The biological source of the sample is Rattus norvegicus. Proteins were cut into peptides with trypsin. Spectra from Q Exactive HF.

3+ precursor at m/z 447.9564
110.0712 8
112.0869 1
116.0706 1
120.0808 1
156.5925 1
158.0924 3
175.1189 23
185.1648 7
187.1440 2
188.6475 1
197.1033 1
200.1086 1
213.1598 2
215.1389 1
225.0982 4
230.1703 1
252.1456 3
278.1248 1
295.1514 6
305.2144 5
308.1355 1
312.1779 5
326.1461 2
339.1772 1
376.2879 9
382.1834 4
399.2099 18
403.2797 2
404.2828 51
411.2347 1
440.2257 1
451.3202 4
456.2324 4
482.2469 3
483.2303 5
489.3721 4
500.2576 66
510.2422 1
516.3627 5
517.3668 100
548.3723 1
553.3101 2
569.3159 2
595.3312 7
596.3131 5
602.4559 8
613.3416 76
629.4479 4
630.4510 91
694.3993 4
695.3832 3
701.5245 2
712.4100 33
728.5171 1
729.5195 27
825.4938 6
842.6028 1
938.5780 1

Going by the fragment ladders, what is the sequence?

Neutral mass 1340.847 Da (precursor m/z 447.9564, 3+).

y series, reading in from the C-terminus, initial value water plus a proton (19.018):
y1 175.1189: +156.1011 = R
y2 312.1779: +137.0590 = H
y3 399.2099: +87.0320 = S
y4 500.2576: +101.0477 = T
y5 613.3416: +113.0840 = L/I
y6 712.4100: +99.0684 = V
y7 825.4938: +113.0838 = L/I
y8 938.5780: +113.0842 = L/I
Last y ion to MH+: 403.28 = V with the terminal +304.21

b ions, from the N-terminus, starting at a proton (1.007):
b1 404.2828: +403.2755 = V with the terminal +304.21
b2 517.3668: +113.0840 = L/I
b3 630.4510: +113.0842 = L/I
b4 729.5195: +99.0685 = V
b5 842.6028: +113.0833 = L/I

This spectrum was matched to [TMTpro]-VLLVLTSHR, which has a computed mass of 1340.846 Da. Note that the steps do not separate L from I.

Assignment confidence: 99%
Annotated peaks: 110.0712 = immonium H | 112.0869 = immonium R-NH3 | 156.5925 = y2^2 | 158.0924 = y1-NH3 | 175.1189 = y1 | 185.1648 = LV-CO internal | 187.1440 = LT-CO internal | 197.1033 = SH-CO internal | 200.1086 = y3^2 | 213.1598 = LV internal | 215.1389 = LT internal | 225.0982 = SH internal | 295.1514 = y2-NH3 | 305.2144 = tag ion | 308.1355 = TSH-H2O internal | 312.1779 = y2 | 326.1461 = TSH internal | 376.2879 = a1 | 382.1834 = y3-NH3 | 399.2099 = y3 | 404.2828 = b1 | 482.2469 = y4-H2O | 483.2303 = y4-NH3 | 489.3721 = a2 | 500.2576 = y4 | 517.3668 = b2 | 595.3312 = y5-H2O | 596.3131 = y5-NH3 | 602.4559 = a3 | 613.3416 = y5 | 630.4510 = b3 | 694.3993 = y6-H2O | 695.3832 = y6-NH3 | 701.5245 = a4 | 712.4100 = y6 | 729.5195 = b4 | 825.4938 = y7 | 842.6028 = b5 | 938.5780 = y8